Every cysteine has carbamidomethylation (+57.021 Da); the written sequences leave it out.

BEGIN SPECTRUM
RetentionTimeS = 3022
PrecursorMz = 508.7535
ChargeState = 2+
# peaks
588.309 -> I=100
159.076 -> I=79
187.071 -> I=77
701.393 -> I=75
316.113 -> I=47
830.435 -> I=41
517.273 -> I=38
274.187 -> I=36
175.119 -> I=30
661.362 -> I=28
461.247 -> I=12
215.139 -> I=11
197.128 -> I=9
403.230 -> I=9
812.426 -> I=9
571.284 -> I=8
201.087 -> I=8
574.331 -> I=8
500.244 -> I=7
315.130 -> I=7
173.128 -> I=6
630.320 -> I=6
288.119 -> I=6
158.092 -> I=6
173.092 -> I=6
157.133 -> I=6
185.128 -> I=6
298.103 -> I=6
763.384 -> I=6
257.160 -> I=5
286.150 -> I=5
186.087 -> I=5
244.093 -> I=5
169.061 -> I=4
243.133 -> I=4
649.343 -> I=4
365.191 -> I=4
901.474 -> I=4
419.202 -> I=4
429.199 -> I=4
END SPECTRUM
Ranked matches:
#1 DAELANEVR | 0.99
Formula: C41H69N13O17; Matched intensity: 87%; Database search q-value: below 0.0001; Protein match: Phosphate-specific transport system accessory protein PhoU (phoU, Q5LS18); Observed mass: 1015.492 Da
Peak annotations: internal LA-CO at 157.133, y1-NH3 at 158.092, a2 at 159.076, b2-H2O at 169.061, internal AE-CO at 173.092, y1 at 175.119, internal LA at 185.128, internal AN at 186.087, b2 at 187.071, internal AE at 201.087, internal EL-CO at 215.139, internal EL at 243.133, internal NE at 244.093, y2-NH3 at 257.160, y2 at 274.187, a3 at 288.119, b3-H2O at 298.103, internal ANE at 315.130, b3 at 316.113, y3 at 403.230, b4 at 429.199, y4 at 517.273, y5-NH3 at 571.284, y5 at 588.309, y6 at 701.393, y7-H2O at 812.426, y7 at 830.435, y8 at 901.474
Apparently also in the isolation window: QVHAVNNVSLSAQR (3+, m/z 508.27): b3 at 365.191, y4 at 461.247, y5 at 574.331, b6 at 649.343, y6 at 661.362, b7 at 763.384

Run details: Species in the dataset: Alteromonas macleodii and Ruegeria pomeroyi DSS-3. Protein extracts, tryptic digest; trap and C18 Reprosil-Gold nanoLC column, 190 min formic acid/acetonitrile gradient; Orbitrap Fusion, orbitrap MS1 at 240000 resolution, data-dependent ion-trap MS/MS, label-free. Proteins were subjected to digestion with trypsin. Recorded on Orbitrap Fusion.